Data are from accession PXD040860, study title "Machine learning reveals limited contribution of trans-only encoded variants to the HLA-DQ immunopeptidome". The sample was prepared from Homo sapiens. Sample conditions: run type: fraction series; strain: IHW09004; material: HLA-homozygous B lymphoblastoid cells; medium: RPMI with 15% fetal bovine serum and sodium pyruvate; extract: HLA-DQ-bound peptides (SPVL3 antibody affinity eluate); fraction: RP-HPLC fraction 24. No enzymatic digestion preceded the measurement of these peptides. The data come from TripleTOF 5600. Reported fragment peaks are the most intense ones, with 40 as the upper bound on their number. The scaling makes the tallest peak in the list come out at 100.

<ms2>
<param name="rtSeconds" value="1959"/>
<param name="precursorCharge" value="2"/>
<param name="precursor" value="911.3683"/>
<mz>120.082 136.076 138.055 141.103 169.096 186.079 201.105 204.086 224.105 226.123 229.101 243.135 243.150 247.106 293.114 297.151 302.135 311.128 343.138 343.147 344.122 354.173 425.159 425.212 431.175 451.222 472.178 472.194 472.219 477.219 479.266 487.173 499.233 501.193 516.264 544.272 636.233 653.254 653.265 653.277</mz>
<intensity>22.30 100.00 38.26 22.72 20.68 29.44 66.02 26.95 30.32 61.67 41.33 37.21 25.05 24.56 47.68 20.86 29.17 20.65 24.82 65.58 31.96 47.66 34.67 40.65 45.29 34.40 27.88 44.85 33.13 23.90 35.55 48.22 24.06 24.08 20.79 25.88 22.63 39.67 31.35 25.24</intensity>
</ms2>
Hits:
1. TAEELESYMDPMNEY, probability 90%
Modifications: none
Elemental formula: C77H112N16O31S2
Calculated monoisotopic mass: 1820.7121 Da
Share of listed intensity explained: 34%
Bonds covered: 6 of 14
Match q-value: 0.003
Organism: Homo sapiens
Fragment assignments:
* 311.128 = y2
* 425.159 = y3
* 653.265 = y5
* 302.135 = b3
* 431.175 = b4
* 544.272 = b5
* 293.114 = y2-H2O
* 636.233 = y5-NH3
* 516.264 = a5
* 343.147 = int(PMN)
* 472.194 = int(PMNE)
* 136.076 = Y immonium